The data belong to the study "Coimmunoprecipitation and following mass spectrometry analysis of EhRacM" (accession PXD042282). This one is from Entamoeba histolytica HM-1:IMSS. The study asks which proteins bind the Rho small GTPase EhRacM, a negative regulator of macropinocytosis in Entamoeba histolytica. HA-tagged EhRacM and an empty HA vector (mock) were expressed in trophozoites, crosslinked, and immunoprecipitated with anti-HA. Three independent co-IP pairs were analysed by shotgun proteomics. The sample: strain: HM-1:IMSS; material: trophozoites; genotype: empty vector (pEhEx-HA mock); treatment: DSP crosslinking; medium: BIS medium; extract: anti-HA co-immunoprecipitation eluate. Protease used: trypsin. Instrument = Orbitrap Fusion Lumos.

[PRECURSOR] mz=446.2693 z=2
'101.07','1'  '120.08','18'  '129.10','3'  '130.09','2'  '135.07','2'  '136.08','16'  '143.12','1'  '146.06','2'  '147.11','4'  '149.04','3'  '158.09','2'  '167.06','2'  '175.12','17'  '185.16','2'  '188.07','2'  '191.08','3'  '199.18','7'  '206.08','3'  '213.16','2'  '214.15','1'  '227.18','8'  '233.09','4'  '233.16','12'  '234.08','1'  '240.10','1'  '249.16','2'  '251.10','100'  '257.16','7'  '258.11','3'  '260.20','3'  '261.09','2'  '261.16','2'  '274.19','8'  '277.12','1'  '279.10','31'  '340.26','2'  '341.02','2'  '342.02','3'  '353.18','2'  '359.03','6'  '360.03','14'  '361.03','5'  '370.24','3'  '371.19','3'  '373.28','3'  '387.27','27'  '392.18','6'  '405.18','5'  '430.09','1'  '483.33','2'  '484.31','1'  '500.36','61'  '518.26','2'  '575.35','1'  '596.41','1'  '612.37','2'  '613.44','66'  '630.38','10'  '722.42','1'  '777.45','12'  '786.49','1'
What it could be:
- DYLLIVR (99%)
PTMs: none; Formula: C42H70N10O11; Calculated monoisotopic mass: 890.5226 Da; Error: +1.7 ppm; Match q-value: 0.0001; From protein: Dynamin-like protein (EHI_052740, C4M3R5); Protein positions: 581-587; Taxon: Entamoeba histolytica; Neutral mass: 890.524 Da; Residues the ladder does not order: D1-Y2
Peak assignments: [(175.12, "y(1) +R"), (274.19, "y(2) +V"), (387.27, "y(3) +I"), (500.36, "y(4) +L"), (613.44, "y(5) +L"), (279.10, "b(2) +DY"), (392.18, "b(3) +L"), (158.09, "y(1)-17"), (257.16, "y(2)-17"), (370.24, "y(3)-17"), (483.33, "y(4)-17"), (596.41, "y(5)-17"), (261.09, "b(2)-18"), (251.10, "a(2)"), (185.16, "int(IV-28)"), (199.18, "int(LL-28)"), (213.16, "int(IV)"), (227.18, "int(LL)"), (340.26, "int(LLI)"), (136.08, "immonium Y")]